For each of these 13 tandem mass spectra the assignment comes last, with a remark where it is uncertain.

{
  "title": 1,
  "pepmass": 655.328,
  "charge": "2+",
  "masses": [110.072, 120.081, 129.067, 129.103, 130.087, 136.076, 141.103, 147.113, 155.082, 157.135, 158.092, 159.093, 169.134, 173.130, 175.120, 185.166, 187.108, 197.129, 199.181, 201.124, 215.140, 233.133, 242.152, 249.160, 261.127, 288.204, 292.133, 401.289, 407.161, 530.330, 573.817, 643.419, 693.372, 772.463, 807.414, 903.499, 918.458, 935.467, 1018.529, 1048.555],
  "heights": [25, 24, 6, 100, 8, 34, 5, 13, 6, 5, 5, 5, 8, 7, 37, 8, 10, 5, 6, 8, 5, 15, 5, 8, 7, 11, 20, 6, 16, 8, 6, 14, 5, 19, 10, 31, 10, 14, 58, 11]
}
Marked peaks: y8 1018.529; y1 175.120; y7 903.499; b2 292.133; y6 772.463; b3 407.161; y5 643.419; y2 288.204; y4 530.330; y3 401.289; y9++ 573.817; y1-NH3 158.092
Ranked matches: {"M[Dioxidation]KDMELELLR": "high, 90%"}
Taxon: Homo sapiens | Observed mass: 1308.641 Da | Order not shown by the fragments: none

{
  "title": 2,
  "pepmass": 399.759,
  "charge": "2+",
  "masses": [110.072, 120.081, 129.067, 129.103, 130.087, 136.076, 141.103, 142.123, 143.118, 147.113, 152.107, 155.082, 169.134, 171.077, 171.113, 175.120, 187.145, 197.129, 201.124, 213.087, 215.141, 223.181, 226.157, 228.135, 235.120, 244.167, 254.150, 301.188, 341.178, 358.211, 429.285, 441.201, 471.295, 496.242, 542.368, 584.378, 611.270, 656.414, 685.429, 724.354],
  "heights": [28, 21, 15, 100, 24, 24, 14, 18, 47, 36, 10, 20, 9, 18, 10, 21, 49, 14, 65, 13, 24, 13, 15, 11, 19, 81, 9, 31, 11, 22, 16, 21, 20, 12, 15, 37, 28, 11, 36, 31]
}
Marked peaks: y1-H2O 129.103; y2 244.167; a2 187.145; y5 584.378; y6 685.429; y1 147.113; y1-NH3 130.087; b2 215.141; y3 358.211; y4 471.295; y2-H2O 226.157; b2-H2O 197.129
Ranked matches: {"LTLLNPK": "high, 90%"}
Observed mass: 797.503 Da | Order not shown by the fragments: none

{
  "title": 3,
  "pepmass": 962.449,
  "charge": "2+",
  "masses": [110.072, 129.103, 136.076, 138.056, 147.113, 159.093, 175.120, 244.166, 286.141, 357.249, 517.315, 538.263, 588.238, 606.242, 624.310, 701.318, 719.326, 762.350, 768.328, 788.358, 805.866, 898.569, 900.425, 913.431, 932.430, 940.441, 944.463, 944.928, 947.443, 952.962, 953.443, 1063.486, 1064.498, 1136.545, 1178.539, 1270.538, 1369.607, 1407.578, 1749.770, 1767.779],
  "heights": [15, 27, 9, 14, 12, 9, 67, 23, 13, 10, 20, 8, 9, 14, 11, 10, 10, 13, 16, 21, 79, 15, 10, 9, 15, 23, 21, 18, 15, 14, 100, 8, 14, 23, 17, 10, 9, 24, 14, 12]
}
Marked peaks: prec-H2O++ 953.443; y14++ 805.866; y1 175.120; b13 1407.578; y10 1136.545; b7 788.358; y4 517.315; b14++ 768.328; immonium H 110.072; b16 1749.770; y13++ 762.350; y11-NH3 1270.538; y12-NH3 1369.607; b5 538.263
Ranked matches: {"LAESHVESASNMEQLTR + a sodium ion in place of a proton (+21.982 Da) (site open)": "low, 40%"}
Observed mass: 1922.883 Da

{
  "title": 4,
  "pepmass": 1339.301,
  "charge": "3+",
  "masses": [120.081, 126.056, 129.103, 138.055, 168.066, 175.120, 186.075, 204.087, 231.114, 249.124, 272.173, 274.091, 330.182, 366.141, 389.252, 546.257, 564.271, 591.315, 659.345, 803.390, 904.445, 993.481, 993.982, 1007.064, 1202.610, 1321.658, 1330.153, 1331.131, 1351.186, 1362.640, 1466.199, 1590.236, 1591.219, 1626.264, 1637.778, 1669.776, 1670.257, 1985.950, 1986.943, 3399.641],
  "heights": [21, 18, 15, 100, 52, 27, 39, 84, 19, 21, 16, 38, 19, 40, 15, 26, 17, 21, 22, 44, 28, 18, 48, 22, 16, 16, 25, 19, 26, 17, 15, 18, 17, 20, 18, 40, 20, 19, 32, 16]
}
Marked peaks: y18++ isotope 993.982; y7 803.390; y18 isotope 1986.943; y8 904.445; b5-H2O 546.257; b6-H2O 659.345; immonium F 120.081; b2 249.124; y5 591.315; b3-H2O 330.182; b2-H2O 231.114; y18 1985.950; y18++ 993.481; b5 564.271; y11 1202.610; y1-H2O 129.103; y3 389.252
Ranked matches: {"FTVDTISAGQGDVM[Oxidation]VFVEDPEGNKEEAQVTPDSDKNK as its M+3 isotope": "low, 50%", "FTVDTISAGQGDVM[Oxidation]VFVEDPEGN[Deamidated]KEEAQVTPDSDKNK as its M+2 isotope": "very low, 5%"}
Either deamidation, or the instrument picked a heavier isotope.
Observed mass: 4014.881 Da (M+3 peak)

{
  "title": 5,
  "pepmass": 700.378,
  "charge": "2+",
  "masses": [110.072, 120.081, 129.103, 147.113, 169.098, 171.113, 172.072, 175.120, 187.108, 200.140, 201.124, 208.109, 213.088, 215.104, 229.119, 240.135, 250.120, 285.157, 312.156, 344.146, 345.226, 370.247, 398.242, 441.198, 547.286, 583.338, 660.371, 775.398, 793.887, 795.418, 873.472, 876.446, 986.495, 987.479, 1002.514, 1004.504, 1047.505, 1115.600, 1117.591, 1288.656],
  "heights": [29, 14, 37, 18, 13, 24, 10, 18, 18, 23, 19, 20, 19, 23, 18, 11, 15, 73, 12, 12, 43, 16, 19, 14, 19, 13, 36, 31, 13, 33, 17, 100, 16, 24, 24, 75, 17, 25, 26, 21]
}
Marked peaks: b2 285.157; y1-H2O 129.103; y10 1115.600; y9 1002.514; b3 398.242; y1 147.113; y8 873.472; a3 370.247
Ranked matches: {"[Acetyl]-NKLEGLEDALQK": "very low, 35%", "NK[Acetyl]LEGLEDALQK": "very low, 5%"}
These differ only in where the modification sits.
Observed mass: 1398.741 Da

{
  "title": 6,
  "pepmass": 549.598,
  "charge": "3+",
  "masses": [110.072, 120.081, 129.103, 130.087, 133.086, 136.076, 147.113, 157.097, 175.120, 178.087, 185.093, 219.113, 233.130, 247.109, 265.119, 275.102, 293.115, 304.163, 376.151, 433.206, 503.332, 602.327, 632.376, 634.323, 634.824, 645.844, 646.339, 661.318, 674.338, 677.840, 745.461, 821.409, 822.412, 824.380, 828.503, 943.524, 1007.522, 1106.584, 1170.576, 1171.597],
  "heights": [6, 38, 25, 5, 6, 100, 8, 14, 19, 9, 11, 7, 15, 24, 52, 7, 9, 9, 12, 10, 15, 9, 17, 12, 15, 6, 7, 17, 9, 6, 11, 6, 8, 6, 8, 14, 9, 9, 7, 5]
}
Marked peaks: immonium Y 136.076; a2 265.119; y1-H2O 129.103; y5 632.376; y4 503.332; y10++ isotope 634.824; y8-CH4SO 943.524; internal SP-CO 157.097; y10++ 634.323; internal PYD 376.151; internal SP 185.093; y6 745.461; y8 1007.522; b2 293.115; y9-CH4SO 1106.584; y10-CH4SO++ 602.327; y1 147.113; y7-CH4SO 828.503; b2-H2O 275.102; y11-CH4SO++ isotope 646.339; y11++ 677.840; y11-CH4SO++ 645.844; y1-NH3 130.087
Ranked matches: {"[Acetyl]-SYSPYDM[Oxidation]LESIRK": "moderate, 80%"}
Observed mass: 1645.772 Da

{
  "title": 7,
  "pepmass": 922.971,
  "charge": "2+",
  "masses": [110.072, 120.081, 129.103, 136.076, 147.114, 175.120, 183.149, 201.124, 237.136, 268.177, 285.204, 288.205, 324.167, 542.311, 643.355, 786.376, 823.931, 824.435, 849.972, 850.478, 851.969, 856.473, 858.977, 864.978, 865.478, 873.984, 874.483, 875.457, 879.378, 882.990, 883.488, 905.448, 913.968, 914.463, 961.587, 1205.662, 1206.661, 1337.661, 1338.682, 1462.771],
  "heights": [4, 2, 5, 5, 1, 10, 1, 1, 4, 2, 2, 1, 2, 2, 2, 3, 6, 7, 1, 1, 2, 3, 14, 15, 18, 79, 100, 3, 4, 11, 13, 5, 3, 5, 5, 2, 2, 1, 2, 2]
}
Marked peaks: prec-H3PO4++ isotope 874.483; prec-H3PO4++ 873.984; y1 175.120; immonium Y 136.076; y8 961.587; prec-NH3++ 914.463; prec-H2O++ 913.968; b7-H3PO4 786.376; b5-H3PO4 542.311; y13-H3PO4 1462.771; b2 285.204; y10 isotope 1206.661; b2-NH3 268.177; y10 1205.662; y2 288.205
Ranked matches: {"KRTSS[Phospho]EDNLYLAVLR": "low, 45%", "KRTS[Phospho]SEDNLYLAVLR": "very low, 20%", "KRT[Phospho]SSEDNLYLAVLR": "very low, 20%"}
These differ only in where the modification sits.
Taxon: Homo sapiens | Observed mass: 1843.927 Da

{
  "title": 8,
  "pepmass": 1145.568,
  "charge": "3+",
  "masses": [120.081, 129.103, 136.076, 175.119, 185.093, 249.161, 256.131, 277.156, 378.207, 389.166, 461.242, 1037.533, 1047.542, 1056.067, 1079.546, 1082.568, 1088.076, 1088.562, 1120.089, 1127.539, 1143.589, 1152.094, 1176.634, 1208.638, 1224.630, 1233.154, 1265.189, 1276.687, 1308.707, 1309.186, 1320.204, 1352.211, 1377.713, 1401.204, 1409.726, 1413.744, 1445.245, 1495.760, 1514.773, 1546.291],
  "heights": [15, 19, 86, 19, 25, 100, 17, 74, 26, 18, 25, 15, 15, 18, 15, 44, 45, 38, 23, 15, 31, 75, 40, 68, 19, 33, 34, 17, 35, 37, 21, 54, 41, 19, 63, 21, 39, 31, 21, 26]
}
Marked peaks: immonium Y 136.076; y23++ 1208.638; y20++ 1088.076; y25++ 1308.707; y24++ 1265.189; y1 175.119; internal APS 256.131; y20-NH3++ 1079.546
Ranked matches: {"M[Oxidation]PSESAAQ[Deamidated]SLAVALPLQTKADANRTAPSGSEYR": "low, 40%", "M[Oxidation]PSESAAQSLAVALPLQTKADANRTAPSGSEYR as its M+1 isotope": "very low, 15%"}
Either deamidation, or the instrument picked a heavier isotope.
Observed mass: 3433.682 Da

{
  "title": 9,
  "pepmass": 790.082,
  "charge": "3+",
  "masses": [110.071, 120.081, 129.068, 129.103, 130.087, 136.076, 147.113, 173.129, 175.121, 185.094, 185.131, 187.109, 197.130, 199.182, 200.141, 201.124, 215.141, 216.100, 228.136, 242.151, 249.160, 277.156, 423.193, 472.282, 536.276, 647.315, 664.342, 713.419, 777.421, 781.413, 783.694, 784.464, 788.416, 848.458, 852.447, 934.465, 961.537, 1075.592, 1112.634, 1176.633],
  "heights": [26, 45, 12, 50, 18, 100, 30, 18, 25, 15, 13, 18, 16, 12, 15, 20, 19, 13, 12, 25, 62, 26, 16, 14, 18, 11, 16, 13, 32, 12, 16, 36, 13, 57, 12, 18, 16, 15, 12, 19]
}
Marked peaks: y1-H2O 129.103; y1 147.113; immonium H 110.071; y10 1176.633; y1-NH3 130.087
Ranked matches: {"QAAVSHEQLVQLREDNTTSIK as its M+1 isotope": "low, 55%", "DYVQKAQTKEQADFAIEALAK as its M+1 isotope": "very low, 15%"}
The fragments do not clearly separate these candidates.
Observed mass: 2367.224 Da (M+1 peak)

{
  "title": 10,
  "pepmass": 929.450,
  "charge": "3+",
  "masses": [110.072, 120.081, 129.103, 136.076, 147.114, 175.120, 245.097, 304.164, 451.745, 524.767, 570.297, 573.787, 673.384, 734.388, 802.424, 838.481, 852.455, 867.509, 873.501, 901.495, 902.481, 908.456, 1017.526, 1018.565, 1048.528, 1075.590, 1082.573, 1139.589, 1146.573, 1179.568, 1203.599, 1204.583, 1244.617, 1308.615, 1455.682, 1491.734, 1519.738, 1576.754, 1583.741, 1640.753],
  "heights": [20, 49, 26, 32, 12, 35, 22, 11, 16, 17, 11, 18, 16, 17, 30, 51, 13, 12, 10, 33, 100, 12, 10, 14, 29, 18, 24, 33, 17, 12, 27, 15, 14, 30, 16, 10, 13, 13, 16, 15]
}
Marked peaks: immonium F 120.081; y1 175.120; b7 901.495; b10 1308.615; b6 802.424; b8 1048.528; y11 1203.599; y10++ 573.787; b8++ 524.767; y10 1146.573; b12 1583.741; b5 673.384; b11 1455.682; b13 1640.753; b10-CH4SO 1244.617; b12-CH4SO 1519.738; b9 1179.568; y2 304.164; a7 873.501
Ranked matches: {"RFQLQEVM[Oxidation]MEFQGPMPAGM[Dioxidation]LIER": "low, 40%", "RFQLQEVM[Oxidation]MEFQGPM[Dioxidation]PAGMLIER": "very low, 30%"}
These differ only in where the modification sits.
Observed mass: 2785.328 Da

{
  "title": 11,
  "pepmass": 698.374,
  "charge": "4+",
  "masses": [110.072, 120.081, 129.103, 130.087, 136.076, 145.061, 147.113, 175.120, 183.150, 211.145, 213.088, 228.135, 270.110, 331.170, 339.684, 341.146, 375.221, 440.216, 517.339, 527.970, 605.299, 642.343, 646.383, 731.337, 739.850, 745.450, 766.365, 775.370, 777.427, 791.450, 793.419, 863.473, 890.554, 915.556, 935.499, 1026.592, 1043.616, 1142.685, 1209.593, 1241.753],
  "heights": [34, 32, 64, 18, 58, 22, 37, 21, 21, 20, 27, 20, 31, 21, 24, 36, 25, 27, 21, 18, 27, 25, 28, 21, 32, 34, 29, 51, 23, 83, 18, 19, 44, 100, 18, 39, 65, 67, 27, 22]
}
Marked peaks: y8 915.556; y15++ 791.450; y10 1142.685; y9 1043.616; y1-H2O 129.103; b17++ 775.370; y9-NH3 1026.592; y1 147.113; internal PDGA 341.146; y6 745.450; immonium H 110.072; b16++ 739.850; internal PDG 270.110; b17-H2O++ 766.365; y5 646.383; internal PDGAV 440.216; internal PD 213.088; b13 1209.593; b13++ 605.299; b6++ 339.684; b7 777.427; internal GS 145.061; y11 1241.753; b6-NH3++ 331.170; b16-NH3++ 731.337; y4 517.339; internal VQ 228.135; y17++ 863.473; y1-NH3 130.087; y15+++ 527.970; y19++ 935.499
Ranked matches: {"[Acetyl]-KALHEGVGSGSGSPDGAVVQGLVEKLEK": "high, 90%"}
Taxon: Homo sapiens | Observed mass: 2789.467 Da | Order not shown by the fragments: K1-G6, G8-S9, G10-S11, G12-S13, P14-G16, G21-L22, K25-E27

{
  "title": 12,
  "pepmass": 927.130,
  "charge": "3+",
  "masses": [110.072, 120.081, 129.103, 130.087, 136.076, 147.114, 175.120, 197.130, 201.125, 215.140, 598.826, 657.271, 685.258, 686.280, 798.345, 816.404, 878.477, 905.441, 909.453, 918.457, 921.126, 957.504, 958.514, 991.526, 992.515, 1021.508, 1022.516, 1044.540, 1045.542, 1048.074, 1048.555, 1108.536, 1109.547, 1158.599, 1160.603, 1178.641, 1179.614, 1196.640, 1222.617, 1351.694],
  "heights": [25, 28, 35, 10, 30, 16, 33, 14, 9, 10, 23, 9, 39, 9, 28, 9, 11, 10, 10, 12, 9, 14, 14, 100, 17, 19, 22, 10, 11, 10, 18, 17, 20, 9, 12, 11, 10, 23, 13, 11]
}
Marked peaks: y18++ 991.526; b5 685.258; y1 175.120; immonium Y 136.076; b6 798.345; immonium F 120.081; immonium H 110.072; y11 1196.640; y11++ 598.826; b18-NH3++ 1022.516; internal VP 197.130; y16++ 878.477; y11-H2O 1178.641; y11-NH3 1179.614; y19++ 1048.074; a5 657.271; y7 816.404; prec-H2O+++ 921.126
Ranked matches: {"[Acetyl]-FNDEHIPESPYLVPVIAPSDDARR": "low, 40%"}
Observed mass: 2778.368 Da

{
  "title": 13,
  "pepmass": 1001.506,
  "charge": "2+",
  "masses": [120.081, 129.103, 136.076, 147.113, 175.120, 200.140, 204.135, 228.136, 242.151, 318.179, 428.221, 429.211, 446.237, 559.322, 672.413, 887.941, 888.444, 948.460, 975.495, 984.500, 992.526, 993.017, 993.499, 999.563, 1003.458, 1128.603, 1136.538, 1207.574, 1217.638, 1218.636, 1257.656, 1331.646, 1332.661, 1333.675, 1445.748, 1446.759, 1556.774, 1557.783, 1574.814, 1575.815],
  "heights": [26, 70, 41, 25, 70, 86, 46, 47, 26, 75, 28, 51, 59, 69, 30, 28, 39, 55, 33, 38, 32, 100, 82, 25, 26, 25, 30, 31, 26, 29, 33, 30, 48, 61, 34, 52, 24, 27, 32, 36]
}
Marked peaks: a2 200.140; y3 318.179; y1-H2O 129.103; y5 559.322; y4 446.237; y4-NH3 429.211; b2 228.136; y2 204.135; y15++ isotope 888.444; y11 1257.656; y6 672.413; y15++ 887.941; b13 isotope 1557.783; b8 1003.458; y9 999.563; y10 1128.603; y1 147.113; b13 1556.774
Ranked matches: {"NLGNW[Dioxidation]KEEAQQLLQNGK": "high, 85%"}
Taxon: Homo sapiens | Observed mass: 2000.997 Da | Order not shown by the fragments: N1-L2, G3-K6, A9-Q11

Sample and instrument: The sample was taken from Homo sapiens. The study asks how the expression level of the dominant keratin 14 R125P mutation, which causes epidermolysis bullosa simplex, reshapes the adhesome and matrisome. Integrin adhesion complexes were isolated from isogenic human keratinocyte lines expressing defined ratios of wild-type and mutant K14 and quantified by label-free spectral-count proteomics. The protease used was trypsin. The spectra were recorded on Q Exactive HF.